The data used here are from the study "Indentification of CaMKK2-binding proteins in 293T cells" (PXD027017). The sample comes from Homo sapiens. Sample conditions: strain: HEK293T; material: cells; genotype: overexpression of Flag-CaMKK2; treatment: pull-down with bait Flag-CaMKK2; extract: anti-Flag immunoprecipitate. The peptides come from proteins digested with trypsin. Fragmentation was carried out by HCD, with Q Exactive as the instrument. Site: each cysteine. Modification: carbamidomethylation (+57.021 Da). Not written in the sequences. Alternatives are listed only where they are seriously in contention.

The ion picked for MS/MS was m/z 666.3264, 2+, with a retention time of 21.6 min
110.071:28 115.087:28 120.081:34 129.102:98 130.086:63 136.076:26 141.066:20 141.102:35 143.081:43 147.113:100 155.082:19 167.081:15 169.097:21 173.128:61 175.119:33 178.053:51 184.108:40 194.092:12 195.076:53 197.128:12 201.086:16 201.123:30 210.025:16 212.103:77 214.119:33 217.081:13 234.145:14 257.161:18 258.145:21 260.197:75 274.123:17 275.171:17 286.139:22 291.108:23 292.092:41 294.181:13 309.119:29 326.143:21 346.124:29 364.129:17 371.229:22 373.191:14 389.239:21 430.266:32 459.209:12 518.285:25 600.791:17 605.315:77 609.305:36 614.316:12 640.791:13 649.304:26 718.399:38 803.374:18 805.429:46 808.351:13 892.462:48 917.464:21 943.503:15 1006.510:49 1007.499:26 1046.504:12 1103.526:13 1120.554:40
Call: NPNNSSLSEEIK [confident]
Mods: none
Calculated mass: 1330.6365 Da
Mass error: +1.3 ppm
Explained intensity: 58%
Cleavages seen: 11 of 11
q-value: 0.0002
From protein: Ferry endosomal RAB5 effector complex subunit 3 (FERRY3, Q9NQ89)
Annotation:
147.113 y_1
260.197 y_2
389.239 y_3
518.285 y_4
605.315 y_5
718.399 y_6
805.429 y_7
892.462 y_8
1006.510 y_9
1120.554 y_10
609.305 y_11++
212.103 b_2
326.143 b_3
129.102 y_1-H2O
130.086 y_1-NH3
371.229 y_3-H2O
1103.526 y_10-NH3
600.791 y_11-NH3++
194.092 b_2-H2O
195.076 b_2-NH3
309.119 b_3-NH3
184.108 a_2
173.128 int SL-CO
201.123 int SL
217.081 int SE
346.124 int SEE
459.209 int LSEE